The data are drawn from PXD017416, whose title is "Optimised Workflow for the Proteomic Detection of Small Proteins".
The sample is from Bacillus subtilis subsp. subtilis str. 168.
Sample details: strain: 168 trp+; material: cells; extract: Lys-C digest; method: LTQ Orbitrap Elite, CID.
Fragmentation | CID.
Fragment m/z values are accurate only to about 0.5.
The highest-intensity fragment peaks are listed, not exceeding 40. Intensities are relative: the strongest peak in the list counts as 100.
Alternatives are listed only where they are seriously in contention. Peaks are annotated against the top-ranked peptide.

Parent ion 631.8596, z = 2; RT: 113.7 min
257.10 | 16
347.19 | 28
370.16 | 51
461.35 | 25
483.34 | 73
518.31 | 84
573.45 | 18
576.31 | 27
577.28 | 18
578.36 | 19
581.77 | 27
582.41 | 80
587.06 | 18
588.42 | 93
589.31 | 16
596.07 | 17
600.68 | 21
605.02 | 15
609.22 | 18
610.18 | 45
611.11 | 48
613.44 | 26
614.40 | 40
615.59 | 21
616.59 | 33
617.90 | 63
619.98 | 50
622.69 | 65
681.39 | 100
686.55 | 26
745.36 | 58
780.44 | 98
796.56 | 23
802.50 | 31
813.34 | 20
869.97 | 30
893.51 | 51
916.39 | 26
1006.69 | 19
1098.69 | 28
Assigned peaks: 347.19: y3 +SIK | 461.35: y5 +GG | 518.31: y6 +G | 681.39: y7 +Y | 780.44: y8 +V | 893.51: y9 +L | 1006.69: y10 +L | 257.10: b2 +[Carbamyl]-NV | 370.16: b3 +L | 483.34: b4 +L | 582.41: b5 +V | 745.36: b6 +Y | 802.50: b7 +G | 916.39: b9 +GG | 1098.69: b11-H2O | 622.69: p-H2O^2
Possible identities: {"[Carbamyl]-NVLLVYGGGSIK": "90%"}
PTMs: carbamylation on the N-terminus
Theoretical neutral mass: 1261.7030 Da
Mass error: +1.3 ppm
Share of listed intensity explained: 53%
Neutral mass: 1261.705 Da